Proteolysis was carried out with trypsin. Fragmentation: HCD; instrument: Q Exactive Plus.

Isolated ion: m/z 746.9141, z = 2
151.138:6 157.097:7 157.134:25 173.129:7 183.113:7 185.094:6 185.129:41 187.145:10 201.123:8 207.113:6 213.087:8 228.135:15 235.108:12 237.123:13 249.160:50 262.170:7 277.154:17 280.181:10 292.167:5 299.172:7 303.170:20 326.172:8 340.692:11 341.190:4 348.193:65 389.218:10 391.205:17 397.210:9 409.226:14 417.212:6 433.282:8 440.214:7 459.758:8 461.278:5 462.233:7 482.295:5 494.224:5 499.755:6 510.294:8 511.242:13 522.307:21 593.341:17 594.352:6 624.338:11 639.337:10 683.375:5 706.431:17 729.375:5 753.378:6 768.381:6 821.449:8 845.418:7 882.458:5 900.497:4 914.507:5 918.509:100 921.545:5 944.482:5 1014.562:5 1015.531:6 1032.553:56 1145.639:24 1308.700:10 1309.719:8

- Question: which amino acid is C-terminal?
  K = lysine.

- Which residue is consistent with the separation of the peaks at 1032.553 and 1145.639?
  Between the peaks lies a gap of 113.086, matching leucine or isoleucine (L/I), for which the residue mass is 113.084.

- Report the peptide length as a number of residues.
  Peptide length = 13 residues.

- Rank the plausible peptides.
  LAYINPDLALEEK[+4.0251] [0.99]

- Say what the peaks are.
  - y1, 151.138
- a2, 157.134
- int PD-CO, 185.094
- b2, 185.129
- int AY-CO, 207.113
- int PD, 213.087
- int IN, 228.135
- int AY, 235.108
- int YI-CO, 249.160
- y2-H2O, 262.170
- int YI, 277.154
- y2, 280.181
- int PDL, 326.172
- b3, 348.193
- int PDLA, 397.210
- y3, 409.226
- a4, 433.282
- int INPD, 440.214
- y8(2+), 459.758
- b4, 461.278
- int AYIN, 462.233
- int PDLAL, 510.294
- y4, 522.307
- y5, 593.341
- int PDLALE, 639.337
- y6, 706.431
- y7, 821.449
- y8, 918.509
- y9-NH3, 1015.531
- y9, 1032.553
- y10, 1145.639
- y11, 1308.700